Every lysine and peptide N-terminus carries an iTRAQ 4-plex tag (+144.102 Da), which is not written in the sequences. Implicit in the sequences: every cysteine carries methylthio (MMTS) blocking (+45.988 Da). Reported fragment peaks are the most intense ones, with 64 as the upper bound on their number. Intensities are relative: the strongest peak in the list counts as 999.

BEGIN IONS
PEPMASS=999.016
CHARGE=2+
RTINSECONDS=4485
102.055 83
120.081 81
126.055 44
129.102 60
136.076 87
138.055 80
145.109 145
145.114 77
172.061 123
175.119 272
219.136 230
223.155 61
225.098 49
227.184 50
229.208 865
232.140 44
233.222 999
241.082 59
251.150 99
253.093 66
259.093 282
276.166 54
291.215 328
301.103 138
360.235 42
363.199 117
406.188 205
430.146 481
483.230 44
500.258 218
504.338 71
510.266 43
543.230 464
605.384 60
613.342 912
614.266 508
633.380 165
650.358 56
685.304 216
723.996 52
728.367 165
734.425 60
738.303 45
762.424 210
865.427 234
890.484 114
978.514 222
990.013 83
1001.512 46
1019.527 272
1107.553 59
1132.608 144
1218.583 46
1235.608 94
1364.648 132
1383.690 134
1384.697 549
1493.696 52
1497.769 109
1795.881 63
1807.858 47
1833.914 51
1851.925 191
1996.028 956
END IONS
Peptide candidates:
  SKEEQELHDIHSTR: 99%
PTMs: only the fixed ones
Elemental formula: C78[13C]6H137N25[15N]2O29
Theoretical neutral mass: 1996.0218 Da
Explained intensity: 39%
Cleavages seen: 13 of 13
From protein: Neuronal membrane glycoprotein M6-a (Gpm6a, P35802)
Position in protein: 256-269
Species: Mus musculus
Measured neutral mass: 1996.017 Da
Residues whose order the peaks leave open: none
Ion assignments: 613.342 y5, 1384.697 b9, 175.119 y1, 1019.527 b6, 865.427 y7, 978.514 y8, 500.258 y4, 762.424 b4, 633.380 b3, 728.367 y6, 145.109 whole tag, 1132.608 b7, 1364.648 y11, 363.199 y3, 890.484 b5, 1497.769 b10, 1235.608 y10, 990.013 p-18^2+, 102.055 imm(E), 504.338 b2, 605.384 a3, 734.425 a4, 1107.553 y9, 276.166 y2, 1493.696 y12, 1001.512 b6-18, 1218.583 y10-17, 232.140 b1, 483.230 y4-17

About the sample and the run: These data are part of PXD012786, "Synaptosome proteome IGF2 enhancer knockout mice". Taxon: Mus musculus. The sample: strain: 129S1 background; material: striatal synaptosomes; itraq channels: wild type and Igf2 enhancer knockout striatum pools. Protein cleavage by trypsin. Mass spectrometer used: Q Exactive.